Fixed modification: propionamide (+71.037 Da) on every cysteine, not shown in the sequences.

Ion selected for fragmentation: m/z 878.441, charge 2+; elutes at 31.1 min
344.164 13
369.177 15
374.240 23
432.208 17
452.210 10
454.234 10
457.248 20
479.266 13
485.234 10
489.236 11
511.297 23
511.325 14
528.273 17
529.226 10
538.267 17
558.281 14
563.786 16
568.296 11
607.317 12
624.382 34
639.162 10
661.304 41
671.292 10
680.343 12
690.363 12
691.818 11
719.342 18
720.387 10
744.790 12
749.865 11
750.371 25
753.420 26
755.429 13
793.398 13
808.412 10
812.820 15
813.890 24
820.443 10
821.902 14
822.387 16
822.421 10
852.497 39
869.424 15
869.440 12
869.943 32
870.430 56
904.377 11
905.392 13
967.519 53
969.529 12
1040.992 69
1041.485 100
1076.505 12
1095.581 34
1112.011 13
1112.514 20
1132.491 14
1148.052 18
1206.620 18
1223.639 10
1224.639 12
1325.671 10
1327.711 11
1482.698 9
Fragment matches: 374.240 is y3 +VQK; 511.297 is y4 +H; 624.382 is y5 +L; 753.420 is y6 +E; 852.497 is y7 +V; 967.519 is y8 +D; 1095.581 is y9 +Q; 1223.639 is y10 +Q; 749.865 is y12 2+ +CT; 793.398 is y13 2+ +S; 821.902 is y14 2+ +G; 661.304 is b6; 904.377 is b8 +QD; 1132.491 is b10 +VE; 691.818 is b12 2+ +LH; 1206.620 is y10-NH3; 869.440 is p-H2O 2+; 1224.639 is y10 iso1
Best hit: IGSCTQQDVELHVQK
Est. probability: 99%
Could also be: nothing close
Modified residues: only the fixed ones | Elemental formula: C73H122N22O26S | Monoisotopic mass: 1754.8621 Da | Explained intensity: 33% | Bond coverage: 11 of 14 | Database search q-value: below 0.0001

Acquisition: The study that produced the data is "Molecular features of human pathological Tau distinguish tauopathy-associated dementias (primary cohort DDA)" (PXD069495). Taxon: Homo sapiens. Digest: trypsin. Which instrument? timsTOF Pro.